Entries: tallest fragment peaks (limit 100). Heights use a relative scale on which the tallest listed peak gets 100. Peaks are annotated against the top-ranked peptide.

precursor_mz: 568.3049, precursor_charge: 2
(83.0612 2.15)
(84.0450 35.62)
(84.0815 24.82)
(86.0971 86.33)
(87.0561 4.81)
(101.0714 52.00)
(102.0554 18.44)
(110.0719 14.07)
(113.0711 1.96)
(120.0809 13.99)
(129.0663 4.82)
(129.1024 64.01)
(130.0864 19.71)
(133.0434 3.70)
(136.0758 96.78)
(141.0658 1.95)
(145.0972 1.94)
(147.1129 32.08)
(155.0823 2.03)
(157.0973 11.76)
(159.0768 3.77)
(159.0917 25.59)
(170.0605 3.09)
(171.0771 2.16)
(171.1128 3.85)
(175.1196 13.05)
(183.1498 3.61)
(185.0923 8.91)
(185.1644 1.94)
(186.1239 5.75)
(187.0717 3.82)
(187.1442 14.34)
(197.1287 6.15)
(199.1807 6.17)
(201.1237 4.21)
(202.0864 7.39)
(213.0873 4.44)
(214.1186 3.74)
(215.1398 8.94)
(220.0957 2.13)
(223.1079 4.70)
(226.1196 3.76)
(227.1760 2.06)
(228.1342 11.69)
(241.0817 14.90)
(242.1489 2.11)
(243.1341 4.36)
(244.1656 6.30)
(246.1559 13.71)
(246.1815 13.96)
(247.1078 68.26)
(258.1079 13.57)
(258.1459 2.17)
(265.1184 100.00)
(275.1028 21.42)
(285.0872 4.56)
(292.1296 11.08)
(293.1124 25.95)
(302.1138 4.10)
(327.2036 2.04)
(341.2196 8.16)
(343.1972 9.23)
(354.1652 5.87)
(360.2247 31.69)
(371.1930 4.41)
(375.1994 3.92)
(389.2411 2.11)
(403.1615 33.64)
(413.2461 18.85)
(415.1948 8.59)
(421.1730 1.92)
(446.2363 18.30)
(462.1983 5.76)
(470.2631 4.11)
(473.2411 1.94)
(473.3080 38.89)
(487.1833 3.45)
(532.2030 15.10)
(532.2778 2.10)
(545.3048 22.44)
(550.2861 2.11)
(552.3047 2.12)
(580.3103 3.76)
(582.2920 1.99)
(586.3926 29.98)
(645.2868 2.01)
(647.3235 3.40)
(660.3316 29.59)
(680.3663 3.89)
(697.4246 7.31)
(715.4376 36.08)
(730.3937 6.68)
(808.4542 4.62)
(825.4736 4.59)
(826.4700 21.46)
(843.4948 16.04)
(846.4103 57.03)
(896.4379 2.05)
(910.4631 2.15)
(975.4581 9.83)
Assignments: y(1) +K 147.11, y(2) +V 246.18, y(3) +N 360.22, y(4) +L 473.31, y(5) +L 586.39, y(6) +E 715.44, y(7) +Q 843.49, b(2) +EY 293.11, b(3) +Q 421.17, y(1)-H2O 129.10, y(1)-NH3 130.09, y(3)-NH3 343.20, y(6)-H2O 697.42, y(7)-NH3 826.47, y(7)-H2O²⁺ 413.25, b(2)-H2O 275.10, b(3)-H2O 403.16, b(4)-H2O 532.20, b(5)-H2O 645.29, a(1) 102.06, a(2) 265.12, int NV-CO 186.12, int LL-CO 199.18, int NV 214.12, int EL-CO 215.14, int LL 227.18, int LN 228.13, int EL 243.13, int QE 258.11, int YQ 292.13, int LNV 327.20, int LLN 341.22, int QEL 371.19, int ELLN 470.26, Imm-E-H2O 84.05, Imm-K-NH3 84.08, Imm-L/I 86.10, Imm-N 87.06, Imm-Q 101.07, Imm-Y 136.08
Candidate sequences:
* EYQELLNVK | high
Modified residues: none
Matched intensity: 65%
Backbone bonds with an ion: 7 of 8
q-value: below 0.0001
Measured neutral mass: 1134.595 Da

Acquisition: The study's record names Homo sapiens and Mus musculus. Experimental condition: strain: hiPSC-derived induced neurons; material: induced neurons; time: 3 weeks; extract: postsynaptic density fraction. The protease here was trypsin. MS/MS on Q Exactive, fragmentation by HCD.